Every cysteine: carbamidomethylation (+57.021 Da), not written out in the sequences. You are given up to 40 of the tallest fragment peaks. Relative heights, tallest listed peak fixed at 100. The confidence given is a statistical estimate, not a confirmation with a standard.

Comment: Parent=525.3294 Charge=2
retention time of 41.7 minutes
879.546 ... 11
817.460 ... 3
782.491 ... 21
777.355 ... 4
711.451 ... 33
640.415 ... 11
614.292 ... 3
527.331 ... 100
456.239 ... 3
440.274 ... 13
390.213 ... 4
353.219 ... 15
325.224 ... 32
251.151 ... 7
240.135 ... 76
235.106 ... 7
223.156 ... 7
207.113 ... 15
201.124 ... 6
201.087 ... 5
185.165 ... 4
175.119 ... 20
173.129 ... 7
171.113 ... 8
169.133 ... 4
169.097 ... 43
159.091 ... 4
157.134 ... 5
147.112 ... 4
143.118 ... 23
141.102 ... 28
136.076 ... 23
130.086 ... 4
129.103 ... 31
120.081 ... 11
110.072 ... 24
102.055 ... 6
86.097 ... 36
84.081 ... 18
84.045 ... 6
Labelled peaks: 175.119 (y1+ +R), 527.331 (y5+), 640.415 (y6+ +I), 711.451 (y7+ +A), 782.491 (y8+ +A), 879.546 (y9+ +P), 440.274 (y9++), 171.113 (b2+ +AV), 143.118 (a2+), 141.102 (int. PA-CO), 169.097 (int. PA), 240.135 (int. PAA), 353.219 (int. PAAI), 86.097 (immonium L/I)
Leading candidate: AVPAAIPAIAR
Reliability: very high
Monoisotopic mass: 1048.6393 Da; Backbone bonds with an ion: 6 of 10; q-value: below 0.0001; Order not fixed by the main ion series: A1-V2, P7-A10

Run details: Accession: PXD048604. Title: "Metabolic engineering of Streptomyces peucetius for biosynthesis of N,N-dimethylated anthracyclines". The material is from Streptomyces peucetius subsp. caesius. The protease used was trypsin. The instrument in this experiment was Q Exactive HF; ions were fragmented by HCD.